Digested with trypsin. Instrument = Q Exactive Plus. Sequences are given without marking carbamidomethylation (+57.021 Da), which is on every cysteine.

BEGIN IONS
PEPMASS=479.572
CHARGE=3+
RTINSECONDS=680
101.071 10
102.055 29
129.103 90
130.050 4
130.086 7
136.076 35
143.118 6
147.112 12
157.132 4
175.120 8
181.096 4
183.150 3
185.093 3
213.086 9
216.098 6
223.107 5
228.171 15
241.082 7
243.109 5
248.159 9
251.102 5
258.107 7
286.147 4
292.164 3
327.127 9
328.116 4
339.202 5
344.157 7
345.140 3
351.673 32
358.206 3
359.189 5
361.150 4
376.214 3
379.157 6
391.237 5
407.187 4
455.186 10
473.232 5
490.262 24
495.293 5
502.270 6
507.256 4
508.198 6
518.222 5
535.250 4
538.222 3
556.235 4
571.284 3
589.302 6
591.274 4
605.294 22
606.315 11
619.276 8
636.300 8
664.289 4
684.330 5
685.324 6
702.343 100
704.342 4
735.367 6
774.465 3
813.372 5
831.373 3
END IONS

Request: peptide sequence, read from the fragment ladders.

At charge 3+, a precursor m/z of 479.572 gives a neutral mass of 1435.694 Da.

For the y series, read from the C-terminus and start from water plus a proton (19.018):
y1 147.112: +128.094 = K
y2 248.159: +101.047 = T
y3 376.214: +128.055 = Q
y4 490.262: +114.048 = N
y5 605.294: +115.032 = D
y6 702.343: +97.049 = P
y7 831.373: +129.030 = E
Final y -> MH+: 605.33 = unidentified residues

Stepping through the b ions from the N-terminus, beginning from a proton (1.007):
b2 228.171: +227.164 = a mass that would fit K + V
b3 391.237: +163.066 = Y
b5 606.315: +215.078 = a mass that would fit N + T, or Q + S
b6 735.367: +129.052 = E

That gives (227.164 Da)Y(215.078 Da)EPDNQTK; these steps do not settle the rest.

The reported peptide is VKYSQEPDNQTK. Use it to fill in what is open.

VK weighs 227.163, for the gap of 227.164.
SQ weighs 215.091, for the gap of 215.078.
Peptide mass: 1435.694 Da (calculated).

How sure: very high
Peak annotations: y1 = 147.11, y2 = 248.16, y3 = 376.21, y4 = 490.26, y5 = 605.29, y6 = 702.34, y6^2 = 351.67, y7 = 831.37, b2 = 228.17, b3 = 391.24, b5 = 606.32, b6 = 735.37, y1-H2O = 129.10, y1-NH3 = 130.09, y3-H2O = 358.21, y3-NH3 = 359.19, y4-NH3 = 473.23, y6-H2O = 684.33, y6-NH3 = 685.32, y7-H2O = 813.37, y7-H2O^2 = 407.19, b5-NH3 = 589.30, internal-PD-CO = 185.09, internal-PD = 213.09, internal-SQ = 216.10, internal-YS-CO = 223.11, internal-NQ = 243.11, internal-YS = 251.10, internal-QE = 258.11, internal-KY = 292.16, internal-PDN = 327.13, internal-NQT = 344.16, internal-SQE = 345.14, internal-PDNQ = 455.19, internal-KYSQ = 507.26, internal-PDNQT = 556.24, imm Q = 101.07, imm E = 102.06, imm Y = 136.08